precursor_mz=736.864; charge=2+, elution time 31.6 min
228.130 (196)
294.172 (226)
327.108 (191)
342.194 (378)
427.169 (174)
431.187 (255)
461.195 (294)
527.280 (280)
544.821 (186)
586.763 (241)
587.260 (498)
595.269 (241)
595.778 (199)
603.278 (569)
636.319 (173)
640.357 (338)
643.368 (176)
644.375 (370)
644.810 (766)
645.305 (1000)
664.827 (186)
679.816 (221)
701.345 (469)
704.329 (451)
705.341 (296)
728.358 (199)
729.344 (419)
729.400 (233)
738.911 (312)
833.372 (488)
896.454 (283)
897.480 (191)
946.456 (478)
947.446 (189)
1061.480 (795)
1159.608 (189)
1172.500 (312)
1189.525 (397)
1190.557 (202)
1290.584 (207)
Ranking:
1. ALVQDLETHGFDK (99%)
Mods: none
Theoretical neutral mass: 1471.7307 Da
Share of listed intensity explained: 47%
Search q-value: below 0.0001
Measured neutral mass: 1471.713 Da
Cleavage: one end was not made by the enzyme
Stretches of unproven order: H9-K13
Peak labels: int(VQ) = 228.130; b5 = 527.280; y10-NH3^2 = 586.763; y10^2 = 595.269; y5 = 603.278; b6 = 640.357; y11^2 = 644.810; y12^2 = 701.345; y6 = 704.329; p-NH3^2 = 728.358; y7 = 833.372; y8 = 946.456; y9 = 1061.480; y10-NH3 = 1172.500; y10 = 1189.525

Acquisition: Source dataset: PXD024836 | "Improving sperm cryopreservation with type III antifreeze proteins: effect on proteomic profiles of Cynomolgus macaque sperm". Sample details: organism: Macaca fascicularis; material: sperm. The digest was prepared with trypsin. The experiment used timsTOF Pro as its mass spectrometer.